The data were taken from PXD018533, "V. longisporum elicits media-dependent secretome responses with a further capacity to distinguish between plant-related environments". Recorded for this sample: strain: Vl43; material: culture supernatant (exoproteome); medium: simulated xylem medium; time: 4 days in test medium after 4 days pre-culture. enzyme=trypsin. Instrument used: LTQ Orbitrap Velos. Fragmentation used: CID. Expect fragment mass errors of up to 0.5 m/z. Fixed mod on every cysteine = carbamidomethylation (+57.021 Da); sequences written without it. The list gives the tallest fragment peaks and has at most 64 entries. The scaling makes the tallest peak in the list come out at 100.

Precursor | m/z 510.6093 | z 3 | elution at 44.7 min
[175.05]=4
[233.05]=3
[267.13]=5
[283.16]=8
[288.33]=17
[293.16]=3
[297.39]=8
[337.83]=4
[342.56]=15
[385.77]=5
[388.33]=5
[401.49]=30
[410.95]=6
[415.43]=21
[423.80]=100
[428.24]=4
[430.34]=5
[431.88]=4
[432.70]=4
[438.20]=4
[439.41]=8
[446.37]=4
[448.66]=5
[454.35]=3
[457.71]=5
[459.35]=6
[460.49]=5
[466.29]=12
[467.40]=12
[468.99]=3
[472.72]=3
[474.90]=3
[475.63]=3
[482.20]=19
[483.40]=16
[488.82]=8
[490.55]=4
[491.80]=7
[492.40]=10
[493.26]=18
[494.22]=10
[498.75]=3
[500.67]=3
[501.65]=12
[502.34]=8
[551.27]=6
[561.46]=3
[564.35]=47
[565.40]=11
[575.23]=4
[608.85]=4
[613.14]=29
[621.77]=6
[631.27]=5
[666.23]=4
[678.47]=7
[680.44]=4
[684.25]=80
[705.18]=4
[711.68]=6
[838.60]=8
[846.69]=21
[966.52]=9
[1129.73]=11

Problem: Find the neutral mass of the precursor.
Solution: 1528.806 Da, from (m/z − 1.00728) × 3.

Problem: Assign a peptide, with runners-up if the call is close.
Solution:
1) IPECIAPGQYLLR [firm]

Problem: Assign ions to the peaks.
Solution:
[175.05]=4 [unknown]
[233.05]=3 [unknown]
[267.13]=5 [unknown]
[283.16]=8 [y(4)^2+]
[288.33]=17 [y(2)]
[293.16]=3 [unknown]
[297.39]=8 [unknown]
[337.83]=4 [unknown]
[342.56]=15 [b(6)^2+]
[385.77]=5 [unknown]
[388.33]=5 [unknown]
[401.49]=30 [y(3)]
[410.95]=6 [unknown]
[415.43]=21 [unknown]
[423.80]=100 [y(7)^2+]
[428.24]=4 [unknown]
[430.34]=5 [unknown]
[431.88]=4 [unknown]
[432.70]=4 [unknown]
[438.20]=4 [unknown]
[439.41]=8 [unknown]
[446.37]=4 [unknown]
[448.66]=5 [unknown]
[454.35]=3 [unknown]
[457.71]=5 [unknown]
[459.35]=6 [y(8)^2+]
[460.49]=5 [unknown]
[466.29]=12 [unknown]
[467.40]=12 [unknown]
[468.99]=3 [unknown]
[472.72]=3 [unknown]
[474.90]=3 [unknown]
[475.63]=3 [unknown]
[482.20]=19 [b(4)-H2O]
[483.40]=16 [unknown]
[488.82]=8 [unknown]
[490.55]=4 [unknown]
[491.80]=7 [unknown]
[492.40]=10 [unknown]
[493.26]=18 [unknown]
[494.22]=10 [unknown]
[498.75]=3 [unknown]
[500.67]=3 [unknown]
[501.65]=12 [unknown]
[502.34]=8 [unknown]
[551.27]=6 [unknown]
[561.46]=3 [unknown]
[564.35]=47 [y(4)]
[565.40]=11 [unknown]
[575.23]=4 [unknown]
[608.85]=4 [unknown]
[613.14]=29 [b(11)-H2O^2+ or b(5)]
[621.77]=6 [unknown]
[631.27]=5 [unknown]
[666.23]=4 [unknown]
[678.47]=7 [b(12)^2+]
[680.44]=4 [unknown]
[684.25]=80 [b(6)]
[705.18]=4 [unknown]
[711.68]=6 [unknown]
[838.60]=8 [b(8)]
[846.69]=21 [y(7)]
[966.52]=9 [b(9)]
[1129.73]=11 [b(10)]

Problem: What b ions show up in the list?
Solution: b6, b8, b9, b10 and b12.

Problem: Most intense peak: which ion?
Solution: The signal at m/z 423.80 is annotated y(7)^2+: the last 7 residues (PGQYLLR), charge 2+.